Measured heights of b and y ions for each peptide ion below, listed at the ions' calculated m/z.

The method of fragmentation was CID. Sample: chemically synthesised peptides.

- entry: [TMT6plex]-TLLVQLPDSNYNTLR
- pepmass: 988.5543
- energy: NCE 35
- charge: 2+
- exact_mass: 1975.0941
# m/z  rel. int.  Annotation
331.22  100  b1+
444.30  250  b2+
503.29  10  y4+
557.39  470  b3+
656.45  420  b4+
666.36  20  y5+
766.91  20  y13++
780.40  30  y6+
784.51  689  b5+
823.45  20  y14++
867.43  759  y7+
897.60  649  b6+
1079.51  999  y9+
1109.68  290  b8+
1192.60  330  y10+
1196.71  20  b9+
1310.75  20  b10+
1320.65  370  y11+
1419.72  350  y12+
1473.82  20  b11+
1532.81  170  y13+
1587.86  20  b12+
1645.89  110  y14+
1688.91  10  b13+
1801.99  50  b14+
//

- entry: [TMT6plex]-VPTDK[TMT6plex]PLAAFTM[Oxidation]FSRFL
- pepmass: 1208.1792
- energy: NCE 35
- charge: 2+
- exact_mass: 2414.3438
# m/z  rel. int.  Annotation
642.37  726  b4+
749.96  182  b10++
887.50  908  y13++
999.62  182  b5+
1044.06  999  y16++
1064.52  91  y8+
1142.63  363  b16++
1416.73  182  y12+
1773.99  272  y13+
//

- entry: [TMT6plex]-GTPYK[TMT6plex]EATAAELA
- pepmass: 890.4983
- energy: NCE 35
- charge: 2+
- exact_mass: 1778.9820
# m/z  rel. int.  Annotation
388.24  40  b2+
403.22  10  y4+
567.83  120  b6++
603.35  90  b7++
648.36  10  b4+
653.87  160  b8++
689.39  350  b9++
724.91  360  b10++
747.41  10  y12++
775.38  180  y8+
789.43  999  b11++
845.97  849  b12++
1005.61  20  b5+
1132.64  10  y9+
1134.66  40  b6+
1205.69  20  b7+
1306.74  10  b8+
1377.78  10  b9+
1392.76  50  y11+
1448.81  10  b10+
//

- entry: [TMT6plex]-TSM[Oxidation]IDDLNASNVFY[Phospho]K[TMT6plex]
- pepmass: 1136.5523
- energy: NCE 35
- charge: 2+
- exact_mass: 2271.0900
# m/z  rel. int.  Annotation
331.22  30  b1+
376.28  230  y1+
418.25  70  b2+
565.29  70  b3+
619.31  210  y2+
678.37  100  b4+
682.84  10  y9++
740.36  20  y10++
766.37  420  y3+
793.40  509  b5+
854.41  20  y12++
865.44  200  y4+
908.42  809  b6+
927.93  20  y13++
971.45  50  y14++
979.49  240  y5+
1021.51  290  b7+
1066.52  539  y6+
1137.55  40  y7+
1206.59  180  b9+
1251.60  290  y8+
1293.62  60  b10+
1364.68  999  y9+
1407.66  120  b11+
1479.71  749  y10+
1506.73  190  b12+
1594.74  120  y11+
1653.80  120  b13+
1707.82  80  y12+
1854.85  10  y13+
1896.83  70  b14+
1941.89  20  y14+
//

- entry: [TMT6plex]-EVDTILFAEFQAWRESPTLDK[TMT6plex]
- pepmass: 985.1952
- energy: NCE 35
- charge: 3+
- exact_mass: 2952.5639
# m/z  rel. int.  Annotation
359.21  110  b1+
376.28  420  y1+
458.28  70  b2+
491.30  60  y2+
573.31  340  b3+
587.84  20  y8++
604.39  30  y3+
674.36  110  b4+
680.87  50  y9++
705.43  30  y4+
716.39  70  y10++
780.42  50  y11++
787.44  200  b5+
802.49  210  y5+
853.96  290  y12++
889.52  160  y6+
900.52  250  b6+
918.48  80  y13++
954.00  300  y14++
968.51  100  b14++
1018.56  60  y7+
1027.53  180  y15++
1033.03  110  b15++
1047.59  110  b7+
1076.55  130  b16++
1084.07  240  y16++
1118.63  50  b8+
1125.08  20  b17++
1140.61  120  y17++
1174.66  40  y8+
1191.14  609  y18++
1232.14  50  b19++
1247.67  130  b9+
1248.65  210  y19++
1289.66  999  b20++
1298.19  250  y20++
1360.74  30  y9+
1394.74  30  b10+
1431.78  20  y10+
1522.80  20  b11+
1559.84  10  y11+
1593.84  80  b12+
//

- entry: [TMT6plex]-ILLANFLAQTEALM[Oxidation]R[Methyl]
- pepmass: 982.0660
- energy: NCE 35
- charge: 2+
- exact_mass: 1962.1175
# m/z  rel. int.  Annotation
336.17  30  y2+
343.25  480  b1+
439.72  30  y7++
449.25  40  y3+
456.34  999  b2+
520.29  170  y4+
531.78  10  y9++
569.42  929  b3+
605.32  20  y10++
640.46  779  b4+
649.33  220  y5+
662.34  20  y11++
697.86  30  y12++
750.38  240  y6+
754.50  679  b5+
810.94  30  y14++
878.44  290  y7+
901.57  909  b6+
1014.65  919  b7+
1062.56  440  y9+
1085.69  639  b8+
1209.63  340  y10+
1213.75  430  b9+
1314.80  180  b10+
1323.67  529  y11+
1394.71  609  y12+
1443.84  659  b11+
1507.79  340  y13+
1514.88  180  b12+
1620.88  390  y14+
1627.96  170  b13+
1775.00  100  b14+
//

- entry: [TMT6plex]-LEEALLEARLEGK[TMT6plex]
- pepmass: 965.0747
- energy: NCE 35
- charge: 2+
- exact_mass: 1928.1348
# m/z  rel. int.  Annotation
343.25  110  b1+
376.28  80  y1+
433.30  460  y2+
451.78  60  y6++
472.30  280  b2+
562.34  90  y3+
572.85  30  y8++
601.34  420  b3+
627.87  90  b9++
629.39  50  y9++
664.91  340  y10++
672.38  480  b4+
675.42  240  y4+
684.41  50  b10++
729.43  430  y11++
748.93  410  b11++
777.44  90  b12++
785.46  599  b5+
793.95  90  y12++
831.52  120  y5+
898.54  440  b6+
902.56  999  y6+
1027.59  729  b7+
1031.60  280  y7+
1098.62  110  b8+
1144.69  350  y8+
1254.73  180  b9+
1257.77  240  y9+
1328.81  400  y10+
1367.81  70  b10+
1457.85  240  y11+
1496.85  579  b11+
1553.87  90  b12+
1586.90  260  y12+
//

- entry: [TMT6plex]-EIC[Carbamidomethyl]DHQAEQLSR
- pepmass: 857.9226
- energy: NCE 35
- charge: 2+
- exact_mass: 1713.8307
# m/z  rel. int.  Annotation
359.21  130  b1+
375.24  10  y3+
472.30  80  b2+
503.29  120  y4+
606.78  60  b8++
632.33  100  b3+
670.81  120  b9++
703.37  80  y6+
727.35  40  b10++
747.35  969  b4+
770.87  30  b11++
831.43  70  y7+
884.41  70  b5+
968.49  999  y8+
1012.47  80  b6+
1083.51  120  b7+
1212.55  110  b8+
1243.55  120  y10+
1340.61  30  b9+
1356.63  120  y11+
1453.69  20  b10+
1540.73  40  b11+
//

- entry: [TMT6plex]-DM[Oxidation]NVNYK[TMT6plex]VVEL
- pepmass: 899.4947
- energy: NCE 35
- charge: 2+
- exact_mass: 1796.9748
# m/z  rel. int.  Annotation
345.20  120  b1+
492.23  10  b2+
606.28  30  b3+
670.36  290  b7++
705.34  110  b4+
719.89  539  b8++
769.43  689  b9++
816.54  100  y5+
819.39  110  b5+
833.95  999  b10++
979.60  80  y6+
982.45  40  b6+
1093.65  150  y7+
1192.71  40  y8+
1306.76  40  y9+
1453.79  40  y10+
//

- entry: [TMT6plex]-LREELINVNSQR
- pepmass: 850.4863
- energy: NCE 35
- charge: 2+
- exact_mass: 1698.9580
# m/z  rel. int.  Annotation
303.18  50  y2+
343.25  160  b1+
359.19  80  y6++
390.21  70  y3+
472.27  30  y8++
492.31  50  b6++
499.36  240  b2+
504.25  130  y4+
549.33  280  b7++
598.86  160  b8++
601.31  140  y10++
603.32  130  y5+
628.40  420  b3+
655.89  370  b9++
679.36  250  y11++
699.40  240  b10++
717.36  290  y6+
757.44  719  b4+
763.43  669  b11++
830.45  260  y7+
870.52  220  b5+
943.53  999  y8+
983.61  360  b6+
1072.57  440  y9+
1097.65  350  b7+
1196.72  270  b8+
1201.62  569  y10+
1310.76  230  b9+
1357.72  20  y11+
1397.80  70  b10+
1525.85  509  b11+
//

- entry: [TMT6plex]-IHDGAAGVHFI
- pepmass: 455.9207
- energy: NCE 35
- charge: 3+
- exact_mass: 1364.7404
# m/z  rel. int.  Annotation
240.66  203  b2++
279.17  304  y2+
298.17  478  b3++
322.18  58  y6++
326.68  753  b4++
343.25  116  b1+
357.70  72  y7++
362.20  999  b5++
386.21  14  y8++
397.72  521  b6++
416.23  101  y3+
426.23  376  b7++
443.72  58  y9++
475.77  261  b8++
480.31  217  b2+
512.25  43  y10++
515.30  58  y4+
544.30  811  b9++
572.32  434  y5+
595.34  58  b3+
617.83  116  b10++
643.36  478  y6+
714.39  101  y7+
723.40  14  b5+
771.41  174  y8+
851.46  29  b7+
886.44  58  y9+
950.53  101  b8+
//

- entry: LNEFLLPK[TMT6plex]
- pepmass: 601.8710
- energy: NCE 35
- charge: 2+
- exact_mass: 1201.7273
# m/z  rel. int.  Annotation
228.13  10  b2+
357.18  20  b3+
376.28  50  y1+
473.33  999  y2+
488.31  30  y6++
504.25  70  b4+
586.41  230  y3+
617.33  150  b5+
699.50  100  y4+
730.41  500  b6+
846.57  40  y5+
975.61  10  y6+
//

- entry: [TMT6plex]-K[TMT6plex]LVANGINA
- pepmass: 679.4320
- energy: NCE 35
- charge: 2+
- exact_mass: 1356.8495
# m/z  rel. int.  Annotation
435.81  60  b4++
488.25  10  y5+
492.83  160  b5++
521.34  589  b6++
559.28  30  y6+
577.89  839  b7++
587.43  70  b1+
634.91  999  b8++
658.35  30  y7+
700.51  30  b2+
771.44  20  y8+
799.58  90  b3+
870.62  60  b4+
984.66  30  b5+
1041.68  40  b6+
1154.77  70  b7+
//

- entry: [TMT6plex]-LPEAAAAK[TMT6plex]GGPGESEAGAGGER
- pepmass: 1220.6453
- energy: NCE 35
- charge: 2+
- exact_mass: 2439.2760
# m/z  rel. int.  Annotation
343.25  30  b1+
418.20  20  y4+
489.24  20  y5+
546.26  50  y6+
569.35  110  b3+
617.30  200  y7+
640.39  80  b4+
711.42  130  b5+
746.34  30  y8+
782.46  140  b6+
794.40  30  y15++
829.92  40  y16++
833.37  340  y9+
853.50  100  b7+
865.44  60  y17++
900.96  50  y18++
912.50  30  b15++
936.47  310  y19++
948.02  20  b16++
962.42  40  y10+
976.53  10  b17++
1001.00  20  y20++
1012.05  30  b18++
1019.44  40  y11+
1040.56  150  b19++
1049.52  999  y21++
1069.07  20  b20++
1116.49  190  y12+
1133.59  130  b21++
1173.51  280  y13+
1210.76  120  b8+
1230.53  380  y14+
1267.78  150  b9+
1324.80  150  b10+
1478.87  40  b12+
1587.79  200  y15+
1607.92  270  b13+
1658.83  210  y16+
1694.95  30  b14+
1729.87  180  y17+
1800.90  110  y18+
1823.99  170  b15+
1871.94  150  y19+
1895.03  50  b16+
1952.05  20  b17+
//